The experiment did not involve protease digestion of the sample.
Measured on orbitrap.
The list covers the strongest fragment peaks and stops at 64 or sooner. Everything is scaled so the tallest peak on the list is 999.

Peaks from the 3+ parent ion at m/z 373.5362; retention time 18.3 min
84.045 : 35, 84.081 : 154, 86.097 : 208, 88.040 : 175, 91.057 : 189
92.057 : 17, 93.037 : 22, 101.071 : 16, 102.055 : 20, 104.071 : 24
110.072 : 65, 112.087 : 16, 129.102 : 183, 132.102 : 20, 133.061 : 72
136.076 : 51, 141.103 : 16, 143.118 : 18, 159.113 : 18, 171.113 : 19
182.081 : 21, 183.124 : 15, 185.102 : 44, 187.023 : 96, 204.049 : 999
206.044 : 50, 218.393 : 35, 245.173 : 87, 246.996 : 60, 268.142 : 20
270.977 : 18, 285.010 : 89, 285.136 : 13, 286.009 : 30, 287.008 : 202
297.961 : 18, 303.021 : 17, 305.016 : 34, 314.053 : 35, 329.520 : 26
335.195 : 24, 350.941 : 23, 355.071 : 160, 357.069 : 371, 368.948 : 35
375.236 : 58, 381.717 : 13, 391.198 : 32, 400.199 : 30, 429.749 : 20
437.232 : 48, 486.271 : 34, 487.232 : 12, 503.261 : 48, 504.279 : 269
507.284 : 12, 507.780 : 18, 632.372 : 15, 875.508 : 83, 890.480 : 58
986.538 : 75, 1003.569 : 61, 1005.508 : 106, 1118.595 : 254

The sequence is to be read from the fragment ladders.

Precursor m/z 373.5362, charge 3+, neutral mass 1117.587 Da.

From a start of water plus a proton (19.018), the y ions read from the C-terminal end:
y1 132.102: +113.084 = L/I
y3 375.236: +243.134 = a gap, perhaps D + K, or R + S
y4 504.279: +129.043 = E
y5 632.372: +128.093 = K
y7 875.508: +243.136 = a gap, perhaps D + K, or R + S
y8 1003.569: +128.061 = Q
What is left from the last y ion to MH+: 115.03 = D

b ladder, starting at 1.007 for a proton, read from the N-terminus:
b 400.199: +399.192 = residues not identified by this step
b 487.232: +87.033 = S

Joining the ladders at b 400.199 and y 875.508: 156.11 = R

Combined: DQRSKE(243.134 Da)L. These steps give only the mass of each gap. L = Leu or Ile.

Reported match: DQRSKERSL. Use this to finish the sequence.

RS weighs 243.133, for the gap of 243.134.
The whole peptide comes to 1117.584 Da, against 1117.587 measured.

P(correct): 99%
Fragment ions: imm(E-H2O) (84.045), imm(K-NH3) (84.081), imm(L/I) (86.097), a1 (88.040), imm(Q) (101.071), imm(E) (102.055), imm(R-NH3) (112.087), y1 (132.102), y8^3 (335.195), y3 (375.236), b3 (400.199), y7-NH3^2 (429.749), y4-H2O (486.271), b4 (487.232), y4 (504.279), y5 (632.372), y7 (875.508), y8-NH3 (986.538), y8 (1003.569), prec (1118.595)